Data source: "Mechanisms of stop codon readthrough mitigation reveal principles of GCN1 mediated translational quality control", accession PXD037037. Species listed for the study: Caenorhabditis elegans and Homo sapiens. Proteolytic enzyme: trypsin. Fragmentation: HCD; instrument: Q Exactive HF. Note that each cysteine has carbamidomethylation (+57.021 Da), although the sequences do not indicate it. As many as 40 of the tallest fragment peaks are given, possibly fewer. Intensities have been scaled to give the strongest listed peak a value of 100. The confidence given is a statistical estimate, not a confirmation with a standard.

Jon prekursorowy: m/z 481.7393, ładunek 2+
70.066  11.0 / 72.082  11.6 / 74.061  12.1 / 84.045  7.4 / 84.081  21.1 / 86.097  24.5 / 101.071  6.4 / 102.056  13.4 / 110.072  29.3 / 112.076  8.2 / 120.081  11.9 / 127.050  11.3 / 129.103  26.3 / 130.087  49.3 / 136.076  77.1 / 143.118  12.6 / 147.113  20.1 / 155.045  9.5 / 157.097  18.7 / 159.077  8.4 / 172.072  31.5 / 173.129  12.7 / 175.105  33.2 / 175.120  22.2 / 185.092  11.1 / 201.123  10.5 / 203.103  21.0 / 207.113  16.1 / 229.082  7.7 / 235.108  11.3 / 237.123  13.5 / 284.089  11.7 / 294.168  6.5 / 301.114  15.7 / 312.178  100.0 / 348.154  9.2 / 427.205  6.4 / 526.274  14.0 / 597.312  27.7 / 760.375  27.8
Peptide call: TTYAVDHR
Match probability: 0.99
Competing matches: none found
Mods: none
Formula: C41H63N13O14
Theoretical neutral mass: 961.4617 Da
Precursor error: +2.4 ppm
Share of listed intensity explained: 50%
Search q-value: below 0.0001
Protein: UDP-Glucose Glycoprotein glucosylTransferase (uggt-1, Q9GPA0)
Protein positions: 409-416
Protein's organism: Caenorhabditis elegans
What each peak is: y1 = 175.120 | y2 = 312.178 | y3 = 427.205 | y4 = 526.274 | y5 = 597.312 | y6 = 760.375 | b2 = 203.103 | y2-H2O = 294.168 | b2-H2O = 185.092 | b3-H2O = 348.154 | a1 = 74.061 | internal YA-CO = 207.113 | internal YA = 235.108 | imm. V = 72.082 | imm. H = 110.072 | imm. Y = 136.076